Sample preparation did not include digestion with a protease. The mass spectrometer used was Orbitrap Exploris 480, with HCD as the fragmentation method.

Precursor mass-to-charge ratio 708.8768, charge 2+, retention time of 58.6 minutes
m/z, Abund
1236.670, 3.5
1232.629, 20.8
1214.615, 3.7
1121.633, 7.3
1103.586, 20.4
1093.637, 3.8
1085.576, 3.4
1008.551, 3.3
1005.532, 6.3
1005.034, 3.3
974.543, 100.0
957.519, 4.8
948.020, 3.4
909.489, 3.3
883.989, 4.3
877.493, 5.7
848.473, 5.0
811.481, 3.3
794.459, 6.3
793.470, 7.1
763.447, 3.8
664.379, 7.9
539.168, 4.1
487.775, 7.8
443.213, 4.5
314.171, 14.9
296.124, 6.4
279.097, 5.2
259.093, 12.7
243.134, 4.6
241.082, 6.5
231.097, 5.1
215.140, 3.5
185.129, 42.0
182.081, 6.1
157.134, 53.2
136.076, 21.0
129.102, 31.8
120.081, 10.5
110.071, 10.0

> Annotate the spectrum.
{"y1": 182.081, "y2": 296.124, "y5": 664.379, "y6": 763.447, "y7": 877.493, "y8": 974.543, "y8^2": 487.775, "y9": 1103.586, "y10": 1232.629, "b2": 185.129, "b3": 314.171, "b4": 443.213, "b9": 1008.551, "b10": 1121.633, "y2-17": 279.097, "y8-17": 957.519, "y9-18": 1085.576, "y10-18": 1214.615, "a2": 157.134, "a10": 1093.637, "int LE-28": 215.140, "int EE-28": 231.097, "int EE-18": 241.082, "int LE": 243.134, "int EE": 259.093, "imm. Y": 136.076}

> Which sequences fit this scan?
ALEEPNVRVLNY
Chance of being right: 0.99

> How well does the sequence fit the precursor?
By calculation the m/z is 708.8777, which means an error of -1.3 ppm.

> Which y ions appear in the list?
y1, y2, y5, y6, y7, y8, y9 and y10.